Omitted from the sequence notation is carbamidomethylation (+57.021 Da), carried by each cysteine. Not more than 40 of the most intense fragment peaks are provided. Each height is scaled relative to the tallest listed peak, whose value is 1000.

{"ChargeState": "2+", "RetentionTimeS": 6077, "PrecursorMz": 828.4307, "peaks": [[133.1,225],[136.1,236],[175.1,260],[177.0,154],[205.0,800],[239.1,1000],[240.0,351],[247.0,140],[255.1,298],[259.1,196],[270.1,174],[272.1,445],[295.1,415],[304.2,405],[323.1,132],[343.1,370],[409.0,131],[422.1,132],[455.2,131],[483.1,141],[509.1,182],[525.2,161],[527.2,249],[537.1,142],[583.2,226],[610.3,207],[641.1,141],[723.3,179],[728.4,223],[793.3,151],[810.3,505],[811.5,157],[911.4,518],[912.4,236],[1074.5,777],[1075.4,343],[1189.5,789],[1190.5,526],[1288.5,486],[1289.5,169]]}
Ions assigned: y1 +R (175.1); y2 +P (272.1); y3 +A (343.1); y5 +AL (527.2); b2 +FG (205.0); b3 +V (304.2); y2-NH3 (255.1); a2 (177.0); imm Y (136.1)
Putative IDs:
#1 FGVVDYTSLM(+15.99)ALAPR | 80%

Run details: The study covers Vibrio cholerae O1 biovar El Tor str. N16961 and Vibrio phage ICP1_2006_E. The sample: strain: ICP1_2006_Dha_E deltaCRISPR deltacas2-3; material: purified ICP1 virions; genotype: PLE-negative host; treatment: infection with ICP1_2006_Dha_E deltaCRISPR deltacas2-3 at MOI 2.5. Protease: trypsin. Measured on Orbitrap Fusion Lumos (HCD). Low-resolution MS/MS; allow 0.5 m/z on fragment masses.